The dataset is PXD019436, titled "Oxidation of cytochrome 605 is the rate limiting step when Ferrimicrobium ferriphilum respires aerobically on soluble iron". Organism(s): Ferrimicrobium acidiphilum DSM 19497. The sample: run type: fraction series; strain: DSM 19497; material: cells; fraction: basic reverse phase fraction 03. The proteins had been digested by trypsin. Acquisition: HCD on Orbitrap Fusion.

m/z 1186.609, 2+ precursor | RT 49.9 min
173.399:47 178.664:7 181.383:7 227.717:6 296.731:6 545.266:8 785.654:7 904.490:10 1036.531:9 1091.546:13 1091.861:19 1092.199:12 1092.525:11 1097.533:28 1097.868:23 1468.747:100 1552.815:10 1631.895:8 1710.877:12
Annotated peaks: 545.266: b5-H2O+, 904.490: b8+, 1036.531: y9+, 1468.747: y13+, 1710.877: y15+
Possible peptides:
1) SLSQFVELPFTSTSAEFNVLR (confidence 60%)